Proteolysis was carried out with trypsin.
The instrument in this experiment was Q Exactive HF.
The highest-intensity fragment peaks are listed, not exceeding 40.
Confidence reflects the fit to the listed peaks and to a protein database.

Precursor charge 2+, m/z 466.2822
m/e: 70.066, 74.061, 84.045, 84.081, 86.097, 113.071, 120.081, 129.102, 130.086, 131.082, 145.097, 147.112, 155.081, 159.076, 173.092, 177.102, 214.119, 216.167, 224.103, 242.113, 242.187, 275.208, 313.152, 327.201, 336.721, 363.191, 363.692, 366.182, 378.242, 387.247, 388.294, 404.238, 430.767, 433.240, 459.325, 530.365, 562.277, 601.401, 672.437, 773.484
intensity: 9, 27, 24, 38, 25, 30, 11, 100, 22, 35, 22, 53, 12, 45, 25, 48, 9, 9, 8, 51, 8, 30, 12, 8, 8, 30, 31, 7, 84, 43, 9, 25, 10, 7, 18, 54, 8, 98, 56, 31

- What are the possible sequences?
  ASTAAAAIKK (99%)

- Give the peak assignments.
  - 129.102: y1-H2O
- 601.401: y6
- 378.242: y8-H2O²⁺
- 672.437: y7
- 530.365: y5
- 147.112: y1
- 242.113: b3-H2O
- 159.076: b2
- 387.247: y8²⁺
- 84.081: imm. K-NH3
- 131.082: a2
- 773.484: y8
- 275.208: y2
- 74.061: imm. T
- 86.097: imm. L/I
- 173.092: internal-TA
- 130.086: y1-NH3
- 145.097: internal-TA-CO
- 459.325: y4
- 155.081: internal-TA-H2O
- 313.152: b4-H2O
- 430.767: y9²⁺
- 214.119: internal-AAA
- 388.294: y3
- 327.201: internal-AAAI
- 336.721: y7²⁺
- 242.187: internal-IK

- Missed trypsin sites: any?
  Missed after K9; count 1.